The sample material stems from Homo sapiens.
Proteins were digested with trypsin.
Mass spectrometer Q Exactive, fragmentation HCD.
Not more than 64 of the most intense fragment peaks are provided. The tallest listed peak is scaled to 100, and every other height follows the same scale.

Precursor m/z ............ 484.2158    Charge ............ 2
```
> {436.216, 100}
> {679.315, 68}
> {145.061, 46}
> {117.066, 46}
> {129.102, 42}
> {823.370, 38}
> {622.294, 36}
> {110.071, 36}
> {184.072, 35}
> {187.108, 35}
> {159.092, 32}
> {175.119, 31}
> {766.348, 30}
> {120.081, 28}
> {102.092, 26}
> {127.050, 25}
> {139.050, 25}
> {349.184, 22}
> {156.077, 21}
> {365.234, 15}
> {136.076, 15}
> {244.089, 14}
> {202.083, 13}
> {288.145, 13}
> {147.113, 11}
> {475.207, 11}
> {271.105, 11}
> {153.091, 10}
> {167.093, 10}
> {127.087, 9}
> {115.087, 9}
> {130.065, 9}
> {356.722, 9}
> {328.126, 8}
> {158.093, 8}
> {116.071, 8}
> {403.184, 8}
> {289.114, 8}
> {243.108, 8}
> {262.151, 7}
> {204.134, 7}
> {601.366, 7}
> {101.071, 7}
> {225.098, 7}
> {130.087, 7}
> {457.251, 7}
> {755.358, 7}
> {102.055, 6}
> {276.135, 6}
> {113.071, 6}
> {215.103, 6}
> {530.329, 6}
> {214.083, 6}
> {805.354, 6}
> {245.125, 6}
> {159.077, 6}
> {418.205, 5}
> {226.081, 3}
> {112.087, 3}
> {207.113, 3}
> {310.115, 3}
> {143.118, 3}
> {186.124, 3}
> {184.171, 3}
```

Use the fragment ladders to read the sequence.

Neutral mass 966.417 Da (precursor m/z 484.2158, 2+).

Starting from water plus a proton (19.018), the y series reads from the C-terminus:
y1 175.119: +156.101 = R
y2 262.151: +87.032 = S
y3 349.184: +87.033 = S
y4 436.216: +87.032 = S
y5 622.294: +186.078 = W
y6 679.315: +57.021 = G
y7 766.348: +87.033 = S
y8 823.370: +57.022 = G
The last y ion falls 144.05 short of MH+, which corresponds to S with the terminal +57.02

b series, reading in from the N-terminus, initial value a proton (1.007):
b1 145.061: +144.054 = S with the terminal +57.02
b2 202.083: +57.022 = G
b3 289.114: +87.031 = S

Record: peptide (+57.02)-SGSGWSSSR, matched; mass 966.416 Da, calculated.

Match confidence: 90%
Assigned peaks:
175.119: y(1) +R
262.151: y(2) +S
349.184: y(3) +S
436.216: y(4) +S
622.294: y(5) +W
679.315: y(6) +G
766.348: y(7) +S
823.370: y(8) +G
145.061: b(1) +(+57.02)-S
202.083: b(2) +G
289.114: b(3) +S
158.093: y(1)-NH3
245.125: y(2)-NH3
418.205: y(4)-H2O
805.354: y(8)-H2O
403.184: y(8)-H2O^2
184.072: b(2)-H2O
271.105: b(3)-H2O
328.126: b(4)-H2O
117.066: a(1)
475.207: prec-H2O^2
112.087: imm R-NH3
159.092: imm W